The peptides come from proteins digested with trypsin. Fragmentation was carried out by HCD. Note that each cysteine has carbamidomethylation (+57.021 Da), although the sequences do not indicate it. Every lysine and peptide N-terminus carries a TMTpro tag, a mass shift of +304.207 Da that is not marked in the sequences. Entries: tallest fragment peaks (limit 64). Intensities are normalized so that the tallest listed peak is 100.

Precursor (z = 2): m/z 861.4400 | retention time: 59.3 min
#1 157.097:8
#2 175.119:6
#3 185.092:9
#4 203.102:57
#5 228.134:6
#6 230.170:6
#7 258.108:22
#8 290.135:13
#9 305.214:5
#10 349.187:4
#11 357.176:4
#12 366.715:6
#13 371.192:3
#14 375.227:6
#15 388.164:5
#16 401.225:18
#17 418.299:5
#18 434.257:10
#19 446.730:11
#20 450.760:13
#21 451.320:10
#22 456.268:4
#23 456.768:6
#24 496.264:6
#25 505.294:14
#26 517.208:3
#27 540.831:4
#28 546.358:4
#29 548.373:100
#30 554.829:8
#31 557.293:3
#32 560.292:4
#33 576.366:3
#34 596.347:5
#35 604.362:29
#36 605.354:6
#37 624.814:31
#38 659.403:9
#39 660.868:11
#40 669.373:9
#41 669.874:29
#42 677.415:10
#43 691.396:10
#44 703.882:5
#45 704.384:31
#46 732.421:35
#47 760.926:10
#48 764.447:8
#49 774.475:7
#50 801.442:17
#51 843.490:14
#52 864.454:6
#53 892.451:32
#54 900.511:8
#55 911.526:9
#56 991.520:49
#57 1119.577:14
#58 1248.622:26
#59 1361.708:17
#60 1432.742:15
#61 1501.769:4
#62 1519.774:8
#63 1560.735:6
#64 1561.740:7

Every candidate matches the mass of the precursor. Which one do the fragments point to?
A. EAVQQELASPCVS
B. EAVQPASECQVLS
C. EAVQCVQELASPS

Option C. Matched ions (b and y): 4 for A, 5 for B and 13 for C.

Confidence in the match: 0.99
Assignments:
185.09 → y2-H2O
203.10 → y2
290.14 → y3
305.21 → cleaved tag
357.18 → int VQE
371.19 → int QEL
388.16 → int VQC
434.26 → b1
505.29 → b2
517.21 → int CVQE
576.37 → a3
604.36 → b3
732.42 → b4
864.45 → a5
892.45 → b5
991.52 → b6
1119.58 → b7
1248.62 → b8
1361.71 → b9
1432.74 → b10
1501.77 → b11-H2O
1519.77 → b11